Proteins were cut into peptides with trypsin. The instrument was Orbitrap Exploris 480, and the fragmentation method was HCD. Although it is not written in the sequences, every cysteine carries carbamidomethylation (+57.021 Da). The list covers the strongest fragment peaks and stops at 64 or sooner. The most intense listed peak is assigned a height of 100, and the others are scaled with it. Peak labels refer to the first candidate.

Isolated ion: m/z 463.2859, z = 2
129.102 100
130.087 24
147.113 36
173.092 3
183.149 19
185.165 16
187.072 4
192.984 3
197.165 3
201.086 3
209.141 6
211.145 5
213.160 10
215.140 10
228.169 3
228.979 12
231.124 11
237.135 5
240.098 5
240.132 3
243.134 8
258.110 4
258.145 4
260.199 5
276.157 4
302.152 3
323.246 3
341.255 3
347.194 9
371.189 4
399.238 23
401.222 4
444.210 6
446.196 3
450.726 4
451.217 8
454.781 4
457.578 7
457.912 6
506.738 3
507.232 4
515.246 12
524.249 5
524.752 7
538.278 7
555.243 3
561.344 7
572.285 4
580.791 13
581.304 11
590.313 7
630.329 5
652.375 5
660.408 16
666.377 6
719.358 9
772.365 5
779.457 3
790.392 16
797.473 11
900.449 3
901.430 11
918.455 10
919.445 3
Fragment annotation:
m/z 147.113: y1
m/z 260.199: y2
m/z 561.344: y5
m/z 660.408: y6
m/z 797.473: y7
m/z 399.238: y7(2+)
m/z 666.377: b6
m/z 779.457: b7
m/z 129.102: y1-18
m/z 130.087: y1-17
m/z 454.781: prec-17(2+)
m/z 302.152: internal VMA
m/z 401.222: internal VVMA
Best hit: KHVVMALK, probability 98%
Precursor mass error: -0.7 ppm | Bonds covered: 5 of 7 | Order not fixed by the main ion series: V4-A6
Apparently also in the isolation window: KVLEQAEKDAEK [z=3] - b2 228.169, y2 276.157, b3 341.255, y3 347.194, y5 590.313, y6 719.358, y7 790.392, y8 918.455